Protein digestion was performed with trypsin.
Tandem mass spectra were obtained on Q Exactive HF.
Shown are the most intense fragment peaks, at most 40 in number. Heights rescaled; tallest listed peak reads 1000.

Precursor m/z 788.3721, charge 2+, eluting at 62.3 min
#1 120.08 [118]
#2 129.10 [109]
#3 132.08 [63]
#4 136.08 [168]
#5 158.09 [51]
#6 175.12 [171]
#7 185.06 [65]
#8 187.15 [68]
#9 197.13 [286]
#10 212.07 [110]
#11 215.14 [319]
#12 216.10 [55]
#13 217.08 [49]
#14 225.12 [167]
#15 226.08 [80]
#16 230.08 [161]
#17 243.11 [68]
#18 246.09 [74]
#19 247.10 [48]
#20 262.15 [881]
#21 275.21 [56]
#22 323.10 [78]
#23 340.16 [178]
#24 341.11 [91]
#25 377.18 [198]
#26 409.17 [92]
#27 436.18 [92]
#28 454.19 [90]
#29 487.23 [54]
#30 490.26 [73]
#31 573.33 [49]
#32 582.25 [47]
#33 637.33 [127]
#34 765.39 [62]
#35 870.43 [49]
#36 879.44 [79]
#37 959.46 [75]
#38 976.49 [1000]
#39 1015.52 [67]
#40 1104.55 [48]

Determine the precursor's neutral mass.
Take the m/z, subtract 1.00728, multiply what remains by 2, and you get 1574.730 Da.

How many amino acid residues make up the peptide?
It contains 13 residues.

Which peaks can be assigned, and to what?
y1 (175.12), y2 (262.15), y3 (377.18), y4 (490.26), y5 (637.33), y6 (765.39), y7 (879.44), y8 (976.49), y9 (1104.55), y1-NH3 (158.09), y8-NH3 (959.46), b2-H2O (225.12), b4-H2O (454.19), b5-H2O (582.25), a2 (215.14), int. DN (230.08), int. NQ (243.11), int. PNQF (487.23), immonium F (120.08)

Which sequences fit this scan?
ELDNQPNQFLDSR - 99%

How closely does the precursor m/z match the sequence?
The calculated value is m/z 788.3735, and the resulting error is -1.8 ppm.

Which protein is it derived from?
Exoribonuclease 2 (rnb, B4EW02, Proteus mirabilis), residues 459 to 471.

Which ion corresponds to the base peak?
The peak at m/z 976.49 is the ion y8, which here means the last 8 residues (PNQFLDSR), charge 1+.

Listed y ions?
y1, y2, y3, y4, y5, y6, y7, y8 and y9.